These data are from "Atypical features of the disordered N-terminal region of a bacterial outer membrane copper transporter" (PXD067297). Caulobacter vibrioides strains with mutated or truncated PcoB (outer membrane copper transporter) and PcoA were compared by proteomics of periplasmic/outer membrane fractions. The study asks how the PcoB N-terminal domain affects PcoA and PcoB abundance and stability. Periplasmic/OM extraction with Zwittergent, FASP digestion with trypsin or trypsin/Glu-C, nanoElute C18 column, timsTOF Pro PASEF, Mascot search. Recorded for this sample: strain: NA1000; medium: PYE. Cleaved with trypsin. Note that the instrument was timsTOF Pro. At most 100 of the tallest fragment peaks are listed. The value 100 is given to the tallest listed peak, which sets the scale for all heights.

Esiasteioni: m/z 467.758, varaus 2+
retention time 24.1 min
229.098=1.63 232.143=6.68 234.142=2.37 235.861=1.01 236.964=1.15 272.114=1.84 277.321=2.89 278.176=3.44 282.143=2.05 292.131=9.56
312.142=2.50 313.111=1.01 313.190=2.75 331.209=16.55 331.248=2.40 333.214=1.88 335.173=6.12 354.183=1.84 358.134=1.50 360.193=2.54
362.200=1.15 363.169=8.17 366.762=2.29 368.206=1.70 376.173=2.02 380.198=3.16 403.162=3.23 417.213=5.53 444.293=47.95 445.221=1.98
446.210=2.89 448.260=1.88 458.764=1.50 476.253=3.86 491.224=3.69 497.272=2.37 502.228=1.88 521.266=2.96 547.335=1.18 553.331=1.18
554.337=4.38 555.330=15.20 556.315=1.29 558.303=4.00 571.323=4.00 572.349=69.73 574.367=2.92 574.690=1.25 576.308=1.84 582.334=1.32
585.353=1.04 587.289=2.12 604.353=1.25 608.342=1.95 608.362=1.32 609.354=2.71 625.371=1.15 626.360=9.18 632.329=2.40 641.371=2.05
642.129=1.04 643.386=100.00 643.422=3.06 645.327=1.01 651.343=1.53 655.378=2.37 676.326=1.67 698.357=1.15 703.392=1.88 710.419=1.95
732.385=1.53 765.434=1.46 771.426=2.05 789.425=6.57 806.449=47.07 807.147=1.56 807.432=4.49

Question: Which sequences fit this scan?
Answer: {"GAYAQLVGR": "secure, 99%"}

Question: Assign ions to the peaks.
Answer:
y6	643.386
y5	572.349
y4	444.293
y7	806.449
y3	331.209
y5-NH3	555.330
b3	292.131
y6-NH3	626.360
b4	363.169
y2	232.143
y7-NH3	789.425
a4	335.173
int(YAQL)	476.253
b5	491.224
int(AQL)	313.190
b6-NH3	587.289

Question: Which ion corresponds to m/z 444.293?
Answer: The identity of the m/z 444.293 peak is y4: the last 4 residues (LVGR), charge 1+.

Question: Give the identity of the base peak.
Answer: That's y6 at m/z 643.386, in other words the last 6 residues (AQLVGR), charge 1+.

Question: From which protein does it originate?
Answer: Large ribosomal subunit protein uL2 (rplB, B8H4D7), residues 159 to 167.